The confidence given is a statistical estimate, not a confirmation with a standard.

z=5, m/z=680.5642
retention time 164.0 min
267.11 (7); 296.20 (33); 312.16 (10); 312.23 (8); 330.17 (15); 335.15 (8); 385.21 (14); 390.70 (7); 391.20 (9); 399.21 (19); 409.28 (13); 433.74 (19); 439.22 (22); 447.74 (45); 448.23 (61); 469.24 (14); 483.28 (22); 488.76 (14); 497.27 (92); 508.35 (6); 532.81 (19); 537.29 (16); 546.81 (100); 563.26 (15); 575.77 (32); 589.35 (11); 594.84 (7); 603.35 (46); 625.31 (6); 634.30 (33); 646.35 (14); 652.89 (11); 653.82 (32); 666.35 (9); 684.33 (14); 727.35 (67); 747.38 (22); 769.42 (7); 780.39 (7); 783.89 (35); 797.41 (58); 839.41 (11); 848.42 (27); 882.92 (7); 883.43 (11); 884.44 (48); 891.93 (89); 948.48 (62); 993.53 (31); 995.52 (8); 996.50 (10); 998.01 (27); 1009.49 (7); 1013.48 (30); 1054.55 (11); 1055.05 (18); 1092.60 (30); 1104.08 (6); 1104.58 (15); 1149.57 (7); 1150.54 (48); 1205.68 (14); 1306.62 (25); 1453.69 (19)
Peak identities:
| m/z | ion |
|---|---|
| 267.11 | internal HE |
| 296.20 | internal PVV |
| 312.16 | internal ISE-18 |
| 312.23 | internal VVL |
| 330.17 | internal ISE |
| 335.15 | y2 |
| 409.28 | internal LPVV |
| 448.23 | y3 |
| 469.24 | internal PEGK[+57.0215] |
| 508.35 | internal PVVLV |
| 563.26 | y4 |
| 575.77 | y9(2+) |
| 625.31 | y10(2+) |
| 634.30 | y5 |
| 646.35 | b12(2+) |
| 653.82 | y11(2+) |
| 684.33 | internal PEGK[+57.0215]TN |
| 727.35 | y12(2+) |
| 747.38 | y6 |
| 769.42 | y20(3+) |
| 783.89 | y13(2+) |
| 839.41 | y14-18(2+) |
| 848.42 | y14(2+) |
| 882.92 | y15-18(2+) |
| 883.43 | b8 |
| 884.44 | y7 |
| 891.93 | y15(2+) |
| 948.48 | y16(2+) |
| 996.50 | b9 |
| 998.01 | y17(2+) |
| 1013.48 | y8 |
| 1054.55 | y18(2+) |
| 1055.05 | y18(2+) isotope |
| 1104.08 | y19(2+) |
| 1104.58 | y19(2+) isotope |
| 1150.54 | y9 |
| 1306.62 | y11 |
| 1453.69 | y12 |
Peptide: AQPEGK[+57.0215]TNLPVVLVISEIFGVHEHIADIC[+57.0215]R - 45%; or [+57.0215]-AQPEGKTNLPVVLVISEIFGVHEHIADIC[+57.0215]R - 20%
Same sequence; the site is what is uncertain.
Measured neutral mass: 3397.785 Da

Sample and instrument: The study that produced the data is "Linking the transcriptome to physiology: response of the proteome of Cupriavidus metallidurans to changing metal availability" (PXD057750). This one is from Cupriavidus metallidurans CH34. Experimental condition: medium: Tris-buffered mineral salt medium with sodium gluconate. Protease for the digest: trypsin. MS instrument: Orbitrap Exploris 480 | fragmentation: HCD.